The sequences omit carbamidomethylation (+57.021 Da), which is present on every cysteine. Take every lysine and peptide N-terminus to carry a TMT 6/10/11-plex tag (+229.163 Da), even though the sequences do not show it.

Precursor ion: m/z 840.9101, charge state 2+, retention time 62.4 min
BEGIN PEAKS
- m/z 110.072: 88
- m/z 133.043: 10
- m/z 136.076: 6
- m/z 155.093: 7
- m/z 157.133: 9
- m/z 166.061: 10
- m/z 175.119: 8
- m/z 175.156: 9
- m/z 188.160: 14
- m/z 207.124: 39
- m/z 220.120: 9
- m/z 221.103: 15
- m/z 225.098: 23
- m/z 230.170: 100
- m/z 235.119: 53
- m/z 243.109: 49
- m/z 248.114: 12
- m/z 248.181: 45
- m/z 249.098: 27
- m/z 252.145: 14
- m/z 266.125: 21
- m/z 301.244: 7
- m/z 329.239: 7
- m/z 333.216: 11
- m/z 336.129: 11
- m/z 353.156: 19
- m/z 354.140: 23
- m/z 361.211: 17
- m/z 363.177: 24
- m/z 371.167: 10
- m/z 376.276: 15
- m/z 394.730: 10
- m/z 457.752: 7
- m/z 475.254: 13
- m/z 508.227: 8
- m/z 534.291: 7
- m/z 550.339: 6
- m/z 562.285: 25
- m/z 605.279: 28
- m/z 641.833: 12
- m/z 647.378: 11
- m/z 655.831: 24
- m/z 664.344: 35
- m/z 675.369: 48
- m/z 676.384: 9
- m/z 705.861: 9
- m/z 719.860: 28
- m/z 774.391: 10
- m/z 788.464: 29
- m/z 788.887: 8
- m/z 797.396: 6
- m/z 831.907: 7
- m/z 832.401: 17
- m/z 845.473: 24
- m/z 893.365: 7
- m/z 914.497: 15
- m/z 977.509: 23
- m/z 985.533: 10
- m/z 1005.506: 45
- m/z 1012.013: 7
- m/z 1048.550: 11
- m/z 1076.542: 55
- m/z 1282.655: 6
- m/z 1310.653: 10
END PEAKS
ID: MNSLLGCAPHQHS, probability 99%
Mods: only the fixed ones
Calculated monoisotopic mass: 1679.8075 Da
Mass error: -1.1 ppm
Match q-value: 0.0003
Protein match: Hemopexin (HPX, Q3SZV7)
Taxon: Bos taurus
Peak annotations:
m/z 110.07: immonium H
m/z 133.04: immonium C(cam)
m/z 207.12: int PH-CO
m/z 225.10: y2-H2O
m/z 230.17: whole tag
m/z 235.12: int PH
m/z 243.11: y2
m/z 266.13: int HQ
m/z 333.22: a1
m/z 353.16: y3-H2O
m/z 354.14: y3-NH3
m/z 361.21: b1
m/z 363.18: int PHQ
m/z 371.17: y3
m/z 475.25: b2
m/z 508.23: y4
m/z 534.29: a3
m/z 562.29: b3
m/z 605.28: y5
m/z 647.38: a4
m/z 655.83: b10 2+
m/z 675.37: b4
m/z 719.86: b11 2+
m/z 831.91: parent-H2O 2+
m/z 832.40: parent-NH3 2+
m/z 845.47: b6
m/z 893.37: y8
m/z 977.51: a7
m/z 1005.51: b7
m/z 1048.55: a8
m/z 1076.54: b8
m/z 1282.66: a10
m/z 1310.65: b10

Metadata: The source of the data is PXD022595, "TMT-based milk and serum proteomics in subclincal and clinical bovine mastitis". The sample is from Bos taurus. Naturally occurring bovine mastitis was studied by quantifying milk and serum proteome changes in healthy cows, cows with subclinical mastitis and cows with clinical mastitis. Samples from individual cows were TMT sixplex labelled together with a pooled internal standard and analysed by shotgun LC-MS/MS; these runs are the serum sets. Sample conditions: material: serum. Proteins were subjected to digestion with trypsin. The spectra were recorded on Q Exactive.